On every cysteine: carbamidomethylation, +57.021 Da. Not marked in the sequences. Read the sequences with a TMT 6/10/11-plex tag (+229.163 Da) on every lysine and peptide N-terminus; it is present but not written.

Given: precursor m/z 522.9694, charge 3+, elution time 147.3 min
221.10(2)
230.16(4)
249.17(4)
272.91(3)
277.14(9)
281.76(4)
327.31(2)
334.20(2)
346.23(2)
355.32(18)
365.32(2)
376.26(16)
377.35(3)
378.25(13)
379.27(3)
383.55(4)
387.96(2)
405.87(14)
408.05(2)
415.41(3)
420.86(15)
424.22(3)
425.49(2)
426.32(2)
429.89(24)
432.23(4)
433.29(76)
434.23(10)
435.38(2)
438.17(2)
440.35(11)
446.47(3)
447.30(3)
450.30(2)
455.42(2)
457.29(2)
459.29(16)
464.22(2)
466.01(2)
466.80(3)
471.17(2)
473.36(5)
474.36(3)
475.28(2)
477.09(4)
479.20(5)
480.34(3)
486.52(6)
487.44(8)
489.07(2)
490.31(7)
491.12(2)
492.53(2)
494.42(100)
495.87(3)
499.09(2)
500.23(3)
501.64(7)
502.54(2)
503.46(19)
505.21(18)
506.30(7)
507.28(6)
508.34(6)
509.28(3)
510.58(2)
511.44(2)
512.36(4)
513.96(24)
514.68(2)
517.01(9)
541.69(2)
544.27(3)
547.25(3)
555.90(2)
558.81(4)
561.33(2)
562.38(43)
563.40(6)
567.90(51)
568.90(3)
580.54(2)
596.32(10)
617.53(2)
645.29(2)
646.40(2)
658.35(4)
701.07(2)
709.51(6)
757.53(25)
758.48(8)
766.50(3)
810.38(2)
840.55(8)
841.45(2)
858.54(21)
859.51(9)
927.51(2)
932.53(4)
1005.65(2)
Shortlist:
- M[+15.9949]LPAVTFEGK 0.99
Elemental formula: C66[13C]8H121N13[15N]2O19S | Theoretical neutral mass: 1565.8893 Da | Mass error: -1.9 ppm | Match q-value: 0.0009 | Organism: Mus musculus | Measured neutral mass: 1565.886 Da | Order not fixed by the main ion series: M1-L2, P3-A4
Identified fragments:
| m/z | ion |
|---|---|
| 376.26 | y1 +K |
| 433.29 | y2 +G |
| 562.38 | y3 +E |
| 709.51 | y4 +F |
| 355.32 | y4²⁺ |
| 405.87 | y5²⁺ +T |
| 455.42 | y6²⁺ +V |
| 490.31 | b2 +M[+15.9949]L |
| 658.35 | b4 +PA |
| 757.53 | b5 +V |
| 858.54 | b6 +T |
| 429.89 | b6²⁺ |
| 1005.65 | b7 +F |
| 503.46 | b7²⁺ |
| 567.90 | b8²⁺ +E |
| 840.55 | b6-H2O |
| 420.86 | b6-H2O²⁺ |
| 494.42 | b7-H2O²⁺ |
| 596.32 | b9²⁺ or y9²⁺ |
| 517.01 | precursor-H2O³⁺ |
| 434.23 | y2+i |
| 491.12 | b2+i |
| 563.40 | y3+i |
| 758.48 | b5+i |
| 841.45 | b6-H2O+i |
| 859.51 | b6+i |

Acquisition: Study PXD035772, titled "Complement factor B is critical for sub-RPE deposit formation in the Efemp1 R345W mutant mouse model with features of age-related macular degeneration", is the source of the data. Species sampled: Mus musculus. Enzyme: trypsin. Fragmentation was carried out by CID, with Orbitrap Fusion Lumos as the instrument. The fragment scans are low resolution (about ±0.5 m/z).